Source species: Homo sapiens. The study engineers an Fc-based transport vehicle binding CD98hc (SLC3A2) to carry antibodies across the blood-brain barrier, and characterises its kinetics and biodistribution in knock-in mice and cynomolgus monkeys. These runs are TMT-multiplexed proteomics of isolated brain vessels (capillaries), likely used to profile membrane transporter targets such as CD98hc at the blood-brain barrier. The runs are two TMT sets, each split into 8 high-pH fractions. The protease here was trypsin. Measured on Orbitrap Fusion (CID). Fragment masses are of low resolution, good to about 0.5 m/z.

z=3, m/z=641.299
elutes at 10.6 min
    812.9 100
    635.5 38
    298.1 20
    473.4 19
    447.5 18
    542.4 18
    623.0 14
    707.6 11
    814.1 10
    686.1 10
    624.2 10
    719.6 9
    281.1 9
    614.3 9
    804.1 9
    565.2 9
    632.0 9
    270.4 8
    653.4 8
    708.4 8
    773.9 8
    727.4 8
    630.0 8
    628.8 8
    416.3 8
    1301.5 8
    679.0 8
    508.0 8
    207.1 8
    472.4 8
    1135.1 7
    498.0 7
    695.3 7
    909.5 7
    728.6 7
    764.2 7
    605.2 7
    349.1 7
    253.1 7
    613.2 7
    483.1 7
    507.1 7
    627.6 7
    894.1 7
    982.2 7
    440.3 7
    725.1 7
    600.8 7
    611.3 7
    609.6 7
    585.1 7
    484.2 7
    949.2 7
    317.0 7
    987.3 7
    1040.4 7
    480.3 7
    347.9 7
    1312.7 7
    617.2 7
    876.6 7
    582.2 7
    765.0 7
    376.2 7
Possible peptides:
1. C[Carbamidomethyl]HPLGSQEDQC[Carbamidomethyl]HPK[TMT6plex] | 0.99
Modifications: carbamidomethylation on C1, carbamidomethylation on C11 and a TMT 6/10/11-plex tag on K14
Elemental formula: C76[13C]4H125N24[15N]O26S2
Calculated monoisotopic mass: 1920.8774 Da
Matched intensity: 37%
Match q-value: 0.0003
Precursor neutral mass: 1920.875 Da
Stretches of unproven order: C1-H2, P3-L4, S6-E8, D9-H12
Interpreted peaks: 298.1: b2, 376.2: y1, 473.4: y2, 542.4: y12(3+), 565.2: b5, 635.5: parent-H2O(3+), 707.6: y10(2+), 773.9: b13(2+), 804.1: y12-H2O(2+), 812.9: y12(2+), 909.5: b8